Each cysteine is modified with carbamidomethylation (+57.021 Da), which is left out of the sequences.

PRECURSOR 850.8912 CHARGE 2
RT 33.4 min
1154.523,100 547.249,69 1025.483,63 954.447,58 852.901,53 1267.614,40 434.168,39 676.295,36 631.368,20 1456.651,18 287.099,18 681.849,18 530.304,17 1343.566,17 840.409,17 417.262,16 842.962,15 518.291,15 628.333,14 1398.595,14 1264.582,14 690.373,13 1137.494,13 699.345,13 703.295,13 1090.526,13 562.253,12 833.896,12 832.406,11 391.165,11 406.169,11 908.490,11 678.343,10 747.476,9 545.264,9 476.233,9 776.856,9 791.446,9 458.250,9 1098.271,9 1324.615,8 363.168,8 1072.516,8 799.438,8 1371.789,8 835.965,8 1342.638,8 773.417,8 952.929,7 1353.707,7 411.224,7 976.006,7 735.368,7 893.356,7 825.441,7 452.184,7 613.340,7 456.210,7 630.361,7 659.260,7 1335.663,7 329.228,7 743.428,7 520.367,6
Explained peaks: [(287.099, "b(3)"), (434.168, "b(4)"), (530.304, "y(4)"), (547.249, "b(5)"), (613.340, "y(5)-CH4SO"), (676.295, "b(6)"), (840.409, "y(6)"), (954.447, "y(7)"), (1025.483, "y(8)"), (1090.526, "y(9)-CH4SO"), (1137.494, "y(9)-NH3"), (1154.523, "y(9)"), (1267.614, "y(10)"), (1398.595, "b(12)")]
Possible sequences:
- [Carbamyl]-AGDFLEANYM[Oxidation]NLQR	0.90
Modifications: carbamylation on the N-terminus and oxidation on M10; Error: +3.2 ppm; Bond coverage: 8 of 13

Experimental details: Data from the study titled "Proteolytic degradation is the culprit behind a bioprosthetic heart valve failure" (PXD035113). Source organism: Homo sapiens. The digest was prepared with trypsin. Data were collected on maXis.